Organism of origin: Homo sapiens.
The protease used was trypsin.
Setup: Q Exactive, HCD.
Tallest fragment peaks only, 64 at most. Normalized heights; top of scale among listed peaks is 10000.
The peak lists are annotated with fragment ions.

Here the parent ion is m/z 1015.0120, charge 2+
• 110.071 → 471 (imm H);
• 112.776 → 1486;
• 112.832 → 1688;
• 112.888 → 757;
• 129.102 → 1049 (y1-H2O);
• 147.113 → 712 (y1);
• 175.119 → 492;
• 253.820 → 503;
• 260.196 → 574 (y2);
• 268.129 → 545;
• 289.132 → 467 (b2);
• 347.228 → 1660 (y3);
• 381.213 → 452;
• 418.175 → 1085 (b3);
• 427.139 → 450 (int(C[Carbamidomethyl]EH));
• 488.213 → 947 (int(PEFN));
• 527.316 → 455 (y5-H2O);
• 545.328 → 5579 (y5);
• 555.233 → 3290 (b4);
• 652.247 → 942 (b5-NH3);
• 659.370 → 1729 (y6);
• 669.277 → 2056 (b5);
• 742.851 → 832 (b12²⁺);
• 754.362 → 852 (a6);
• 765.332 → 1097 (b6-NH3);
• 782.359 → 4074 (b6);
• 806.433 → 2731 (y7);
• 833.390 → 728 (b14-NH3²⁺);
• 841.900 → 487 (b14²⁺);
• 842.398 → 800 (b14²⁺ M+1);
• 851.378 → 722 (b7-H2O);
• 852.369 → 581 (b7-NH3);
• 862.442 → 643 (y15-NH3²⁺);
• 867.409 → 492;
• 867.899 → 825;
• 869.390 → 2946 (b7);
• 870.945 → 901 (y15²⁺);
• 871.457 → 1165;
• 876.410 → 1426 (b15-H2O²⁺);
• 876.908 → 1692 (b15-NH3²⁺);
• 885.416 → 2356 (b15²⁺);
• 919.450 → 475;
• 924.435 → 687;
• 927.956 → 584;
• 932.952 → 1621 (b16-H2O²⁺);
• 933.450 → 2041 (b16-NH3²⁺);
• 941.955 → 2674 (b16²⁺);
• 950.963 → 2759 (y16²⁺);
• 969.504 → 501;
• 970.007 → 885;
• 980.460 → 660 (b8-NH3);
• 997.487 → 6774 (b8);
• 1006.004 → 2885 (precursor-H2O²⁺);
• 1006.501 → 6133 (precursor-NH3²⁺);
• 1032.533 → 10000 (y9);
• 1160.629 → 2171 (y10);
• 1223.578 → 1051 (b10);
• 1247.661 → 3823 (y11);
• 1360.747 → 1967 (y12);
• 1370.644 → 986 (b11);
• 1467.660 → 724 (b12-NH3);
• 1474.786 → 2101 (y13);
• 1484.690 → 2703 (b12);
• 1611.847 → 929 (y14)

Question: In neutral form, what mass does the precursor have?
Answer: It is 2028.009 Da, since (m/z − 1.00728) × 2 gives that value.

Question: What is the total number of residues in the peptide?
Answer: 17 residues.

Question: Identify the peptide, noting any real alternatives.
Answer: KC[Carbamidomethyl]EHNLSKPEFNPTSIK
Posterior probability: 99%